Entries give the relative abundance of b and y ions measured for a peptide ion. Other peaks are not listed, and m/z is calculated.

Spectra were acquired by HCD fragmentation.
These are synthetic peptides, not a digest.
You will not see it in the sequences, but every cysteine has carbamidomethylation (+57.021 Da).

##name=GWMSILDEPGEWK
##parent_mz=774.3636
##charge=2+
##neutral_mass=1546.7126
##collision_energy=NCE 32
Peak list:
1) m/z 147.113 (I=9) (y1)
2) m/z 244.108 (I=100) (b2)
3) m/z 333.192 (I=25) (y2)
4) m/z 375.149 (I=11) (b3)
5) m/z 462.181 (I=11) (b4)
6) m/z 462.235 (I=1) (y3)
7) m/z 519.256 (I=3) (y4)
8) m/z 575.265 (I=3) (b5)
9) m/z 616.309 (I=79) (y5)
10) m/z 745.352 (I=22) (y6)
11) m/z 860.378 (I=36) (y7)
12) m/z 973.463 (I=62) (y8)
13) m/z 1086.547 (I=18) (y9)
14) m/z 1173.579 (I=36) (y10)
15) m/z 1304.619 (I=13) (y11)
$$$$

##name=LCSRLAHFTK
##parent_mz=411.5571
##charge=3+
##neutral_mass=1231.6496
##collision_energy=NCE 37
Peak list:
1) m/z 147.113 (I=100) (y1)
2) m/z 248.160 (I=67) (y2)
3) m/z 274.122 (I=6) (b2)
4) m/z 395.229 (I=29) (y3)
5) m/z 419.721 (I=4) (b7 2+)
6) m/z 480.275 (I=12) (y8 2+)
7) m/z 517.255 (I=24) (b4)
8) m/z 532.288 (I=8) (y4)
9) m/z 560.290 (I=52) (y9 2+)
10) m/z 603.325 (I=6) (y5)
11) m/z 630.339 (I=8) (b5)
12) m/z 701.376 (I=25) (b6)
13) m/z 838.435 (I=9) (b7)
$$$$

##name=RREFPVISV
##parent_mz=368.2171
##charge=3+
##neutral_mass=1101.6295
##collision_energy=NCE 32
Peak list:
1) m/z 118.086 (I=49) (y1)
2) m/z 205.118 (I=39) (y2)
3) m/z 221.630 (I=22) (b3 2+)
4) m/z 295.164 (I=30) (b4 2+)
5) m/z 313.210 (I=8) (b2)
6) m/z 343.690 (I=75) (b5 2+)
7) m/z 393.224 (I=100) (b6 2+)
8) m/z 449.767 (I=21) (b7 2+)
9) m/z 493.283 (I=9) (b8 2+)
10) m/z 686.373 (I=8) (b5)
11) m/z 785.442 (I=27) (b6)
$$$$

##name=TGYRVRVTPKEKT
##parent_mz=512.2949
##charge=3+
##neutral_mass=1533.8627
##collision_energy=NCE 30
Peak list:
1) m/z 120.066 (I=16) (y1)
2) m/z 159.076 (I=3) (b2)
3) m/z 248.160 (I=15) (y2)
4) m/z 367.209 (I=7) (b6 2+)
5) m/z 377.203 (I=8) (y3)
6) m/z 467.267 (I=21) (b8 2+)
7) m/z 478.241 (I=2) (b4)
8) m/z 579.841 (I=58) (b10 2+)
9) m/z 602.351 (I=8) (y5)
10) m/z 644.362 (I=100) (b11 2+)
11) m/z 703.398 (I=5) (y6)
12) m/z 708.410 (I=36) (b12 2+)
13) m/z 717.415 (I=11) (y12 2+)
14) m/z 802.467 (I=3) (y7)
$$$$

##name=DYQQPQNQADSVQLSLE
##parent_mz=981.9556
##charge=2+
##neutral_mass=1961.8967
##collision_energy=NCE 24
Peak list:
1) m/z 148.060 (I=39) (y1)
2) m/z 261.145 (I=65) (y2)
3) m/z 279.098 (I=13) (b2)
4) m/z 348.177 (I=43) (y3)
5) m/z 407.156 (I=55) (b3)
6) m/z 461.261 (I=36) (y4)
7) m/z 535.215 (I=100) (b4)
8) m/z 589.319 (I=38) (y5)
9) m/z 760.326 (I=19) (b6)
10) m/z 961.484 (I=14) (y9)
11) m/z 1002.428 (I=19) (b8)
12) m/z 1073.465 (I=17) (b9)
13) m/z 1428.697 (I=25) (y13)
$$$$

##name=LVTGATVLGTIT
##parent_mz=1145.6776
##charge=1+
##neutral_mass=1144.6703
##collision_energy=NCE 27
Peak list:
1) m/z 213.160 (I=4) (b2)
2) m/z 233.150 (I=1) (y2)
3) m/z 314.207 (I=6) (b3)
4) m/z 334.197 (I=1) (y3)
5) m/z 371.229 (I=9) (b4)
6) m/z 391.219 (I=2) (y4)
7) m/z 442.266 (I=30) (b5)
8) m/z 504.303 (I=11) (y5)
9) m/z 543.314 (I=83) (b6)
10) m/z 603.371 (I=11) (y6)
11) m/z 642.382 (I=100) (b7)
12) m/z 704.419 (I=5) (y7)
13) m/z 755.466 (I=73) (b8)
14) m/z 775.456 (I=1) (y8)
15) m/z 812.488 (I=31) (b9)
16) m/z 832.477 (I=3) (y9)
17) m/z 913.535 (I=29) (b10)
18) m/z 933.525 (I=5) (y10)
19) m/z 1026.619 (I=13) (b11)
$$$$

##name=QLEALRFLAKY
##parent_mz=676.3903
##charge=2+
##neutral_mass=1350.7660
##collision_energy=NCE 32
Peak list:
1) m/z 182.081 (I=16) (y1)
2) m/z 242.150 (I=26) (b2)
3) m/z 310.176 (I=74) (y2)
4) m/z 371.193 (I=14) (b3)
5) m/z 381.213 (I=22) (y3)
6) m/z 429.745 (I=3) (b7 2+)
7) m/z 442.230 (I=3) (b4)
8) m/z 491.298 (I=3) (y8 2+)
9) m/z 494.297 (I=4) (y4)
10) m/z 521.806 (I=3) (b9 2+)
11) m/z 555.819 (I=5) (y9 2+)
12) m/z 585.853 (I=22) (b10 2+)
13) m/z 612.361 (I=8) (y10 2+)
14) m/z 641.366 (I=7) (y5)
15) m/z 711.415 (I=8) (b6)
16) m/z 797.467 (I=20) (y6)
17) m/z 858.483 (I=12) (b7)
18) m/z 910.551 (I=23) (y7)
19) m/z 971.567 (I=36) (b8)
20) m/z 981.588 (I=46) (y8)
21) m/z 1042.604 (I=88) (b9)
22) m/z 1110.631 (I=100) (y9)
23) m/z 1170.699 (I=5) (b10)
24) m/z 1223.715 (I=11) (y10)
$$$$

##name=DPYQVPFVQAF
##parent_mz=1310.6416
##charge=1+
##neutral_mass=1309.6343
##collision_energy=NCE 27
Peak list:
1) m/z 166.086 (I=2) (y1)
2) m/z 213.087 (I=2) (b2)
3) m/z 365.182 (I=8) (y3)
4) m/z 376.150 (I=6) (b3)
5) m/z 464.250 (I=5) (y4)
6) m/z 504.209 (I=47) (b4)
7) m/z 603.277 (I=67) (b5)
8) m/z 611.319 (I=1) (y5)
9) m/z 700.330 (I=3) (b6)
10) m/z 708.372 (I=100) (y6)
11) m/z 807.440 (I=12) (y7)
12) m/z 847.398 (I=10) (b7)
13) m/z 935.499 (I=2) (y8)
14) m/z 946.467 (I=18) (b8)
15) m/z 1074.526 (I=7) (b9)
16) m/z 1098.562 (I=1) (y9)
17) m/z 1145.563 (I=6) (b10)
$$$$

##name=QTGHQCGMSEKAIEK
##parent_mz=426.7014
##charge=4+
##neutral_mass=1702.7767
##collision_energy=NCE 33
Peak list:
1) m/z 147.113 (I=100) (y1)
2) m/z 212.601 (I=3) (b4 2+)
3) m/z 230.114 (I=4) (b2)
4) m/z 230.642 (I=4) (y4 2+)
5) m/z 276.155 (I=62) (y2)
6) m/z 276.630 (I=8) (b5 2+)
7) m/z 294.689 (I=9) (y5 2+)
8) m/z 359.211 (I=4) (y6 2+)
9) m/z 389.239 (I=37) (y3)
10) m/z 402.727 (I=54) (y7 2+)
11) m/z 424.194 (I=19) (b4)
12) m/z 460.277 (I=91) (y4)
13) m/z 468.247 (I=9) (y8 2+)
14) m/z 473.224 (I=10) (y12 3+)
15) m/z 492.231 (I=27) (y13 3+)
16) m/z 496.758 (I=27) (y9 2+)
17) m/z 525.913 (I=8) (y14 3+)
18) m/z 552.253 (I=26) (b5)
19) m/z 576.773 (I=16) (y10 2+)
20) m/z 588.372 (I=42) (y5)
21) m/z 717.414 (I=15) (y6)
22) m/z 804.446 (I=52) (y7)
23) m/z 935.487 (I=5) (y8)
24) m/z 992.508 (I=4) (y9)
25) m/z 1116.420 (I=4) (b10)
$$$$

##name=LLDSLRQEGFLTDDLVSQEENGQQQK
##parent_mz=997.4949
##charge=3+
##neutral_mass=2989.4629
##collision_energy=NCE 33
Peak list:
1) m/z 147.113 (I=19) (y1)
2) m/z 227.175 (I=29) (b2)
3) m/z 275.171 (I=22) (y2)
4) m/z 342.202 (I=17) (b3)
5) m/z 403.230 (I=28) (y3)
6) m/z 429.234 (I=8) (b4)
7) m/z 506.775 (I=7) (b9 2+)
8) m/z 531.289 (I=11) (y4)
9) m/z 542.318 (I=2) (b5)
10) m/z 544.752 (I=2) (y9 2+)
11) m/z 580.309 (I=23) (b10 2+)
12) m/z 588.310 (I=52) (y5)
13) m/z 636.851 (I=10) (b11 2+)
14) m/z 637.802 (I=1) (y11 2+)
15) m/z 687.375 (I=14) (b12 2+)
16) m/z 698.420 (I=17) (b6)
17) m/z 702.353 (I=46) (y6)
18) m/z 744.888 (I=5) (b13 2+)
19) m/z 802.402 (I=31) (b14 2+)
20) m/z 826.478 (I=11) (b7)
21) m/z 831.396 (I=42) (y7)
22) m/z 858.944 (I=3) (b15 2+)
23) m/z 916.437 (I=2) (y16 2+)
24) m/z 955.521 (I=33) (b8)
25) m/z 960.438 (I=42) (y8)
26) m/z 1012.542 (I=24) (b9)
27) m/z 1080.545 (I=2) (b19 2+)
28) m/z 1088.497 (I=14) (y9)
29) m/z 1159.611 (I=60) (b10)
30) m/z 1175.529 (I=100) (y10)
31) m/z 1272.695 (I=37) (b11)
32) m/z 1274.597 (I=26) (y11)
33) m/z 1373.742 (I=6) (b12)
34) m/z 1387.681 (I=4) (y12)
35) m/z 1488.769 (I=9) (b13)
36) m/z 1502.708 (I=3) (y13)
37) m/z 1603.796 (I=34) (b14)
38) m/z 1617.735 (I=3) (y14)
39) m/z 1716.880 (I=9) (b15)
40) m/z 1815.949 (I=8) (b16)
$$$$

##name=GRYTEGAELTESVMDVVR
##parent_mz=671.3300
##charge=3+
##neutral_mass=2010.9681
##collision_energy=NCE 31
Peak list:
1) m/z 175.119 (I=21) (y1)
2) m/z 214.130 (I=2) (b2)
3) m/z 274.187 (I=10) (y2)
4) m/z 368.175 (I=7) (b7 2+)
5) m/z 373.256 (I=23) (y3)
6) m/z 432.696 (I=11) (b8 2+)
7) m/z 478.241 (I=3) (b4)
8) m/z 488.283 (I=33) (y4)
9) m/z 539.762 (I=16) (b10 2+)
10) m/z 604.283 (I=1) (b11 2+)
11) m/z 607.283 (I=11) (b5)
12) m/z 619.323 (I=89) (y5)
13) m/z 647.799 (I=4) (b12 2+)
14) m/z 664.305 (I=10) (b6)
15) m/z 718.392 (I=33) (y6)
16) m/z 735.342 (I=31) (b7)
17) m/z 805.424 (I=86) (y7)
18) m/z 864.385 (I=100) (b8)
19) m/z 934.466 (I=47) (y8)
20) m/z 977.469 (I=33) (b9)
21) m/z 1035.514 (I=40) (y9)
22) m/z 1078.516 (I=7) (b10)
23) m/z 1148.598 (I=5) (y10)
24) m/z 1207.559 (I=4) (b11)
25) m/z 1294.591 (I=3) (b12)
$$$$

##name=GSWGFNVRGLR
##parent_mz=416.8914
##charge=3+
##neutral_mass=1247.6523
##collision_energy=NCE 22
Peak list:
1) m/z 145.061 (I=7) (b2)
2) m/z 175.119 (I=1) (y1)
3) m/z 251.166 (I=1) (y4 2+)
4) m/z 300.701 (I=1) (y5 2+)
5) m/z 331.140 (I=1) (b3)
6) m/z 345.224 (I=1) (y3)
7) m/z 357.722 (I=2) (y6 2+)
8) m/z 388.162 (I=1) (b4)
9) m/z 431.256 (I=11) (y7 2+)
10) m/z 459.767 (I=100) (y8 2+)
11) m/z 552.807 (I=68) (y9 2+)
12) m/z 596.323 (I=1) (y10 2+)
$$$$

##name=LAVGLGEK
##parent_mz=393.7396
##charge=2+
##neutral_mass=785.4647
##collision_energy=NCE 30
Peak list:
1) m/z 147.113 (I=38) (y1)
2) m/z 185.128 (I=49) (b2)
3) m/z 276.155 (I=8) (y2)
4) m/z 333.177 (I=27) (y3)
5) m/z 337.198 (I=3) (y7 2+)
6) m/z 446.261 (I=18) (y4)
7) m/z 503.282 (I=71) (y5)
8) m/z 602.351 (I=100) (y6)
9) m/z 673.388 (I=75) (y7)
$$$$